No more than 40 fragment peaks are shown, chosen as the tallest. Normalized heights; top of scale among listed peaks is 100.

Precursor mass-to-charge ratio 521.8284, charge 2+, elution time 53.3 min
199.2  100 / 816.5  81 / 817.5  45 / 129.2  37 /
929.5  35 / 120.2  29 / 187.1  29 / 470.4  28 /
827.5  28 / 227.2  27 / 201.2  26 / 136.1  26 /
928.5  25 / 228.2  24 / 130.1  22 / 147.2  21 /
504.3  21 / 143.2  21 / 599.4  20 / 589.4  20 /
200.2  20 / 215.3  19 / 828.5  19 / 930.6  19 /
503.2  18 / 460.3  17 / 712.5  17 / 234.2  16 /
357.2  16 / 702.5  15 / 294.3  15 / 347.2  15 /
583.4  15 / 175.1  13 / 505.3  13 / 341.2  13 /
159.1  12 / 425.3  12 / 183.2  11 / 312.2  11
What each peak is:
147.2 → y1
234.2 → y2
347.2 → y3
460.3 → y4
589.4 → y5
702.5 → y6
816.5 → y7
929.5 → y8
227.2 → b2
341.2 → b3
583.4 → b5
129.2 → y1-H2O
199.2 → a2
817.5 → y7 iso1
930.6 → y8 iso1
Peptide: IINLELLSK
ID confidence: 0.99
Modified residues: none
Formula: C48H87N11O14
Calculated mass: 1041.6434 Da
Mass error: -1.1 ppm
Explained intensity: 49%
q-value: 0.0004
Organism: Exaiptasia diaphana
Precursor neutral mass: 1041.642 Da

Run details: The biological source of the sample is Exaiptasia diaphana. Recorded for this sample: material: host tissue fraction (symbionts removed). Digestion enzyme: trypsin. Note that the data were acquired on Orbitrap Fusion Lumos with HCD fragmentation. Fragments were measured at unit resolution, so match them within 0.5 m/z.